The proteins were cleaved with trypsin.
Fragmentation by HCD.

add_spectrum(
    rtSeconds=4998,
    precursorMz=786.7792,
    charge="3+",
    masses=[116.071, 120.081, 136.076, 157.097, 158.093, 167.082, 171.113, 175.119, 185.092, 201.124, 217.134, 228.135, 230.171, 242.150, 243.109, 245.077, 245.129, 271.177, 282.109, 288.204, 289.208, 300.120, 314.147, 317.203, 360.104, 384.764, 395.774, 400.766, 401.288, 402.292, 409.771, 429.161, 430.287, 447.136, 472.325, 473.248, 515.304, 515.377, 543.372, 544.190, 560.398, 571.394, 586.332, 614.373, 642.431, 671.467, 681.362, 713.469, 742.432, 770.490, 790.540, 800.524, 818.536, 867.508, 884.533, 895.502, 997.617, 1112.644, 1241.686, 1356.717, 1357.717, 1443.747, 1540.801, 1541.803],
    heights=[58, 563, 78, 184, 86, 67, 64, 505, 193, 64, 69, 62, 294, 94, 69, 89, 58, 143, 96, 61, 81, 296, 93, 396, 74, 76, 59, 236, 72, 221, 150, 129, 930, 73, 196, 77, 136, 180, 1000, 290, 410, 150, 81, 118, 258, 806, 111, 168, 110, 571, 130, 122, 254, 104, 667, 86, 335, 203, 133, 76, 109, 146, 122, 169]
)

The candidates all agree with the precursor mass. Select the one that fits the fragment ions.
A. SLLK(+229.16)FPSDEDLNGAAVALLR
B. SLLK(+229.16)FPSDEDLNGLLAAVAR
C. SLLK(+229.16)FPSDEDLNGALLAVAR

A

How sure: 99%
Matched peaks:
b4: 671.467
y9: 884.533
y8: 770.490
immonium F: 120.081
y1: 175.119
y10: 997.617
PSD internal: 300.120
intact tag: 230.171
PSDED internal: 544.190
y6: 642.431
b5: 818.536
b5-H2O^2: 400.766
y11: 1112.644
y4: 472.325
PS internal: 185.092
PS-CO internal: 157.097
y15 iso1: 1541.803
y7: 713.469
b5^2: 409.771
y5: 571.394
y14: 1443.747
y2-NH3: 271.177
y12: 1241.686
a5: 790.540
PSDE internal: 429.161
y15: 1540.801
b5-H2O: 800.524
b10^2: 681.362
y13 iso1: 1357.717
y9-NH3: 867.508
PSD-H2O internal: 282.109
AAV internal: 242.150
NGAA internal: 314.147
DE internal: 245.077
y1-NH3: 158.093
y13: 1356.717
DED internal: 360.104
SDED internal: 447.136
y3: 401.288
NGA internal: 243.109
FP-CO internal: 217.134
PS-H2O internal: 167.082
AV internal: 171.113
b2: 201.124
LN internal: 228.135
y2: 288.204
FP internal: 245.129